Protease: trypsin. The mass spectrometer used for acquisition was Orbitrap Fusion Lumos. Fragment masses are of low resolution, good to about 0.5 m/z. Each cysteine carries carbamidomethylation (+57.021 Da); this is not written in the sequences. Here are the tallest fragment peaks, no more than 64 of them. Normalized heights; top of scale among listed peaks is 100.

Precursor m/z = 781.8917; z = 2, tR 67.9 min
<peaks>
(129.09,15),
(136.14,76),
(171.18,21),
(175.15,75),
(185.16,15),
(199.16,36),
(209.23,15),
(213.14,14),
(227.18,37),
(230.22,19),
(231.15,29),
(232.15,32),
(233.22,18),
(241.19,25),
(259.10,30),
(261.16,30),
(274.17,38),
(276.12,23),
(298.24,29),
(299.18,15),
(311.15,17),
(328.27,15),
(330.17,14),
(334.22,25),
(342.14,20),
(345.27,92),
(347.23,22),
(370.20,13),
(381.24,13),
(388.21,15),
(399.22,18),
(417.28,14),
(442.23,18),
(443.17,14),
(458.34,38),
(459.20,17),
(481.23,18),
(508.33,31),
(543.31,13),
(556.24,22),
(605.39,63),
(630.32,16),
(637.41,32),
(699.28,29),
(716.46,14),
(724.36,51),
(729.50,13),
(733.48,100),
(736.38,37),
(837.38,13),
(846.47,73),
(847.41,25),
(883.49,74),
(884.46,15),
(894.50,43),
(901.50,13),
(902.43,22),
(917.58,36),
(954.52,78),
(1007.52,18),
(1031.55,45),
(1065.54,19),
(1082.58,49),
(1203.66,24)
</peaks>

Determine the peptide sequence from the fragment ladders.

Neutral precursor mass: 1561.769 Da, from m/z 781.8917 at charge 2+.

The y series is read from the C-terminus and starts from water plus a proton (19.018):
y1 175.15: +156.13 = R
y2 274.17: +99.02 = V
y3 345.27: +71.10 = A
y4 458.34: +113.07 = L/I
y5 605.39: +147.05 = F
y6 733.48: +128.09 = K/Q
y7 846.47: +112.99 = L/I
y8 917.58: +71.11 = A
y9 1031.55: +113.97 = N
y11 1203.66: +172.11 = a gap consistent with A + T, or D + G
Spacing between the final y ion and MH+: 359.12 = unidentified residues

The b series goes from the N-terminus, and its starting value is a proton (1.007):
b2 259.10: +258.09 = a gap consistent with E + E
b4 417.28: +158.18 = a gap consistent with A + S, or G + T

Between the cleavages of b 259.10 and y 1203.66, by the precursor mass: 101.02 = T
Between the cleavages of b 417.28 and y 1203.66, by the precursor mass: 57.16 = G
Between the cleavages of b 417.28 and y 1031.55, by the precursor mass: 114.95 = D

What the steps support is (258.09 Da)TGDNAL(K/Q)FLAVR; they leave the rest open. L = Leu or Ile.

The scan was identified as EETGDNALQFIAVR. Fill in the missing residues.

258.09 = EE (calculated 258.085)
Peptide mass: 1561.774 Da (calculated).

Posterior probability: 0.99
Peak identities: 175.15: y1 +R | 274.17: y2 +V | 345.27: y3 +A | 458.34: y4 +I | 605.39: y5 +F | 733.48: y6 +Q | 846.47: y7 +L | 917.58: y8 +A | 1031.55: y9 +N | 1203.66: y11 +GD | 259.10: b2 +EE | 417.28: b4 +TG | 328.27: y3-NH3 | 716.46: y6-NH3 | 241.19: b2-H2O | 342.14: b3-H2O | 399.22: b4-H2O | 699.28: b7-H2O | 231.15: a2 | 847.41: y7 13C